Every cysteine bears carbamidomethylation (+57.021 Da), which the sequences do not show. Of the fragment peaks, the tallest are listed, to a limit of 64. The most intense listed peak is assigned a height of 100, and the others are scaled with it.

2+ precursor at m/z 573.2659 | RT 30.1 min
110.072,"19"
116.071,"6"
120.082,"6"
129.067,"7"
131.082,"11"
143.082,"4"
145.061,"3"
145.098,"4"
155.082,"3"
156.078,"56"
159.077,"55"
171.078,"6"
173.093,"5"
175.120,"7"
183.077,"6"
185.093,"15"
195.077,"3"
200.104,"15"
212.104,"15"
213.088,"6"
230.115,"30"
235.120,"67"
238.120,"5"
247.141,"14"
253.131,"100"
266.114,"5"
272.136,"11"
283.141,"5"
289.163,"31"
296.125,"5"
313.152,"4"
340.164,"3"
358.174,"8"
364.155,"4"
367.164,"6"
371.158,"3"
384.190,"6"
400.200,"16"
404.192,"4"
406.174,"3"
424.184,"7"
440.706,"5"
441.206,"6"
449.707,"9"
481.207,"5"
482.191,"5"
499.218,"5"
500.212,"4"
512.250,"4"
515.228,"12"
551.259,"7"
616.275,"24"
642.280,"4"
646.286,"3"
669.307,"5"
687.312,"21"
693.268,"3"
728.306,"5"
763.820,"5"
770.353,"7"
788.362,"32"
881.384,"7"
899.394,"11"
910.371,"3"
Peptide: TGAQTATDFPH - almost certain
Modified residues: none
Molecular formula: C49H72N14O18
Calculated monoisotopic mass: 1144.5149 Da
Explained intensity: 70%
From protein: Aminopeptidase O (AOPEP, Q8N6M6)
Location: 232-242
Measured neutral mass: 1144.517 Da
Residues whose order the peaks leave open: T1-G2
Identified fragments:
ion	m/z
imm(H)	110.072
imm(F)	120.082
internal-GA	129.067
a2	131.082
internal-TA-CO	145.098
internal-TA-H2O	155.082
y1	156.078
b2	159.077
internal-TA	173.093
internal-AQ	200.104
b3-H2O	212.104
b3	230.115
y2-H2O	235.120
y2	253.131
b4-H2O	340.164
b4	358.174
y3	400.200
y8-H2O++	449.707
b6-H2O	512.250
y4	515.228
y5	616.275
y6-H2O	669.307
y6	687.312
y7-H2O	770.353
y7	788.362
y8-NH3	899.394

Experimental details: Species sampled: Homo sapiens. The method of fragmentation was HCD.